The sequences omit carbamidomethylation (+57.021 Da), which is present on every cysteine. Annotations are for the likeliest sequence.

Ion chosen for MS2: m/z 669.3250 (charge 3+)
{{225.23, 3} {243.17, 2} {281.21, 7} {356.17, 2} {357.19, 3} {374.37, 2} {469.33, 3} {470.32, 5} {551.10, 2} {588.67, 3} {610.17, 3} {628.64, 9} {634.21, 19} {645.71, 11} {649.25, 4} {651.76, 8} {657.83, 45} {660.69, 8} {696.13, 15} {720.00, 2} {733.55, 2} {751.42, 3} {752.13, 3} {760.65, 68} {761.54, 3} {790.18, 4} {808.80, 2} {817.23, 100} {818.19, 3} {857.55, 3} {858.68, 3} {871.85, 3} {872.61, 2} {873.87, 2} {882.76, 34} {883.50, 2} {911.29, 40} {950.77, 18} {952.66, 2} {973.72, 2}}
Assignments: 696.13: y(12)++ | 760.65: y(13)++ +E | 817.23: y(14)++ +I | 882.76: y(15)++ +M | 911.29: y(16)++ +G | 243.17: b(3) +ANG | 751.42: y(13)-H2O++ | 225.23: b(3)-H2O | 357.19: b(4)-NH3 | 469.33: b(5)-H2O | 470.32: b(5)-NH3 | 645.71: y(11)++ or y(17)+++
Top hit: ANGMIETAQSEINSQKER [0.90]
Elemental formula: C80H136N26O32S | Precursor error: -0.1 ppm | Matched intensity: 64% | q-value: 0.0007 | Precursor neutral mass: 2004.953 Da

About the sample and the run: Sample species: Staphylococcus aureus subsp. aureus str. Newman. Experimental condition: strain: Newman; material: cells; medium: chemically defined medium without methionine; treatment: methionine addition after methionine deprivation; dose: 10 mM methionine. Digest: trypsin. Expect fragment mass errors of up to 0.5 m/z.